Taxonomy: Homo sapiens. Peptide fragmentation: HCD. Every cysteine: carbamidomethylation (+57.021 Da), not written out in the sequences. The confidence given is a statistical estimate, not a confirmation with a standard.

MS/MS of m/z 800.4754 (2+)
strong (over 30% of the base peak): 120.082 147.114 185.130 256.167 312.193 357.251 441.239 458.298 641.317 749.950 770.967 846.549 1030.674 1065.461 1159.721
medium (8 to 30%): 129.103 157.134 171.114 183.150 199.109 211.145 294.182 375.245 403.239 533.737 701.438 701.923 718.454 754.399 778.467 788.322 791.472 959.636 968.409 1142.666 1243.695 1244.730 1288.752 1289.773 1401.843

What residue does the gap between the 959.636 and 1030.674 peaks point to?
The difference is 71.038, which corresponds to alanine (A), residue mass 71.037.

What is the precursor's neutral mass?
1598.936 Da, the result of (m/z minus 1.00728) times 2.

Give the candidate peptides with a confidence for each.
#1 TPLEEAIKFLTPLK, very high, 99%

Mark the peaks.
{"immonium F": 120.082, "y_1-H2O": 129.103, "y_1": 147.114, "AI-CO internal": 157.134, "a_2": 171.114, "PL-CO internal": 183.150, "AI internal": 185.130, "b_2": 199.109, "PL internal": 211.145, "b_3-H2O": 294.182, "b_3": 312.193, "y_3": 357.251, "b_4": 441.239, "y_4": 458.298, "b_6": 641.317, "y_6": 718.454, "y_13++": 749.950, "b_7": 754.399, "parent-H2O++": 791.472, "y_7": 846.549, "y_8": 959.636, "y_9": 1030.674, "b_10": 1142.666, "y_10": 1159.721, "b_11": 1243.695, "y_11": 1288.752, "y_12": 1401.843}

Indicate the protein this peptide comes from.
N-alpha-acetyltransferase 15, NatA auxiliary subunit (NAA15, Q9BXJ9), residues 652 to 665.

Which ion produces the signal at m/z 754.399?
m/z 754.399 is b_7: the first 7 residues (TPLEEAI), charge 1+.

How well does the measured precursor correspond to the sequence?
A theoretical m/z of 800.4714 puts the error at +4.9 ppm.